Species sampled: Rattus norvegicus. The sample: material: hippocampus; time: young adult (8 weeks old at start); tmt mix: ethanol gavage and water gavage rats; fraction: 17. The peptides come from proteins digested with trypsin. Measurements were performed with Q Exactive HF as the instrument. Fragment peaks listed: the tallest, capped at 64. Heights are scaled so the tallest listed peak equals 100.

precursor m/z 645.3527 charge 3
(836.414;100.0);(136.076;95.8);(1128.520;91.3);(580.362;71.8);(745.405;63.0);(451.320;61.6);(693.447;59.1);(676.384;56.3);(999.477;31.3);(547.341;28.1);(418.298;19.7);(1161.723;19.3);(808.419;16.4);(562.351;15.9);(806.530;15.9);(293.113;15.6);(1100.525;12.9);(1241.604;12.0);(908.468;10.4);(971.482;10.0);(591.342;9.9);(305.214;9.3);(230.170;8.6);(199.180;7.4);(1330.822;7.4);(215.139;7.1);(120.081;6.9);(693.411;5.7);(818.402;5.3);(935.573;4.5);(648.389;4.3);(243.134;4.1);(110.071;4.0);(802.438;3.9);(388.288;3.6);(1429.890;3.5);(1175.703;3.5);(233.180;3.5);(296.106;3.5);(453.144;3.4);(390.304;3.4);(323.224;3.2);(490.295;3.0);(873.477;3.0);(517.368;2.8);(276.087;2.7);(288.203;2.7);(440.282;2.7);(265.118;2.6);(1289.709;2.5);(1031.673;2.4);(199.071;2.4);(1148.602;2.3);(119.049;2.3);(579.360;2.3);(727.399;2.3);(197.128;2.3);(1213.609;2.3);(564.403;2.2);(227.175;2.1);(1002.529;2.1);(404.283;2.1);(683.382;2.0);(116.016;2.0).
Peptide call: [+304.2071]-LEEC[+57.0215]YEIIEK[+304.2071] (almost certain, 99%)
Modified residues: a TMTpro tag on the N-terminus, carbamidomethylation on C4 and a TMTpro tag on K10; Mass error: -0.0 ppm; Matched intensity: 79%
Labelled peaks:
(836.414;100.0) = b4+;(136.076;95.8) = imm. Y;(1128.520;91.3) = b6+;(580.362;71.8) = y2+;(745.405;63.0) = n/a;(451.320;61.6) = y1+;(693.447;59.1) = y3+;(676.384;56.3) = b3+;(999.477;31.3) = b5+;(547.341;28.1) = b2+;(418.298;19.7) = b1+;(1161.723;19.3) = n/a;(808.419;16.4) = a4+;(562.351;15.9) = y2-H2O+;(806.530;15.9) = y4+;(293.113;15.6) = int YE;(1100.525;12.9) = a6+;(1241.604;12.0) = b7+;(908.468;10.4) = n/a;(971.482;10.0) = a5+;(591.342;9.9) = n/a;(305.214;9.3) = intact tag;(230.170;8.6) = n/a;(199.180;7.4) = int II-CO;(1330.822;7.4) = n/a;(215.139;7.1) = int EI-CO;(120.081;6.9) = n/a;(693.411;5.7) = n/a;(818.402;5.3) = b4-H2O+;(935.573;4.5) = y5+;(648.389;4.3) = a3+;(243.134;4.1) = int EI;(110.071;4.0) = n/a;(802.438;3.9) = n/a;(388.288;3.6) = n/a;(1429.890;3.5) = n/a;(1175.703;3.5) = n/a;(233.180;3.5) = n/a;(296.106;3.5) = n/a;(453.144;3.4) = int EC[+57.0215]Y;(390.304;3.4) = a1+;(323.224;3.2) = n/a;(490.295;3.0) = n/a;(873.477;3.0) = n/a;(517.368;2.8) = n/a;(276.087;2.7) = n/a;(288.203;2.7) = n/a;(440.282;2.7) = n/a;(265.118;2.6) = int YE-CO;(1289.709;2.5) = n/a;(1031.673;2.4) = n/a;(199.071;2.4) = n/a;(1148.602;2.3) = n/a;(119.049;2.3) = n/a;(579.360;2.3) = n/a;(727.399;2.3) = n/a;(197.128;2.3) = n/a;(1213.609;2.3) = a7+;(564.403;2.2) = n/a;(227.175;2.1) = int II;(1002.529;2.1) = n/a;(404.283;2.1) = n/a;(683.382;2.0) = n/a;(116.016;2.0) = n/a.